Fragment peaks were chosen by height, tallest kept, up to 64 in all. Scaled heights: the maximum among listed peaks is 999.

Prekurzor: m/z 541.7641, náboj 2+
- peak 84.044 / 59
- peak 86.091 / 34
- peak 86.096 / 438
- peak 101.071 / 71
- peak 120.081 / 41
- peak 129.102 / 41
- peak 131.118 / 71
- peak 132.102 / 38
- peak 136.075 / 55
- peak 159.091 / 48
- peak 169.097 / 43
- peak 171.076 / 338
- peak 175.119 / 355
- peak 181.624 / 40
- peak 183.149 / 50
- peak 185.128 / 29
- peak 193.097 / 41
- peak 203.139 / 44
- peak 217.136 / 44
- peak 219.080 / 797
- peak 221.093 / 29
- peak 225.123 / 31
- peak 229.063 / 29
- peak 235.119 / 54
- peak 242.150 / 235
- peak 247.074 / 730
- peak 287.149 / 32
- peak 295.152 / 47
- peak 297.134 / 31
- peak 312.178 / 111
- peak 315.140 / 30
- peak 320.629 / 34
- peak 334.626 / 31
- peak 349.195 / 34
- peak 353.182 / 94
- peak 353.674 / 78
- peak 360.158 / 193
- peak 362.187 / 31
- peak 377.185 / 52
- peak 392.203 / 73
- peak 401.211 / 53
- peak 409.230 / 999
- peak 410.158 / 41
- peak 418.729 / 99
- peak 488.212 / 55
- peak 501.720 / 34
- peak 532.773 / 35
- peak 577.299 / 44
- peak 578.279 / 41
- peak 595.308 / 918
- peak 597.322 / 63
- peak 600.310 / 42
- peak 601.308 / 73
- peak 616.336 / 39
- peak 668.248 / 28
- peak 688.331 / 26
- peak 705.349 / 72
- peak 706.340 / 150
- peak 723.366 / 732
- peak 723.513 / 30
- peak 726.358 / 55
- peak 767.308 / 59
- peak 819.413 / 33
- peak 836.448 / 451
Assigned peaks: 175.119 -> y1, 312.178 -> y2, 409.230 -> y3, 595.308 -> y4, 723.366 -> y5, 362.187 -> y5++, 836.448 -> y6, 418.729 -> y6++, 247.074 -> b2, 360.158 -> b3, 488.212 -> b4, 295.152 -> y2-NH3, 392.203 -> y3-NH3, 577.299 -> y4-H2O, 578.279 -> y4-NH3, 706.340 -> y5-NH3, 353.674 -> y5-NH3++, 229.063 -> b2-H2O, 219.080 -> a2, 235.119 -> internal PH, 242.150 -> internal LQ, 84.044 -> Q-NH3 immonium, 86.096 -> L/I immonium, 101.071 -> Q immonium, 159.091 -> W immonium
Potential peptides:
  DMLQWPHR, probability 0.99
Modifications: none
Elemental formula: C48H71N15O12S
Measured neutral mass: 1081.514 Da
Stretches of unproven order: D1-M2

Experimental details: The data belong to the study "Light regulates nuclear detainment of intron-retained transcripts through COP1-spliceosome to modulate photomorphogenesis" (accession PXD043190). The sample originates from Arabidopsis thaliana. Sample details: genotype: DCS1 overexpression (YFP tag); treatment: immunoprecipitation bait DCS1 (YFP tag). The digestion used trypsin. How were the spectra acquired? On Orbitrap Fusion, using HCD.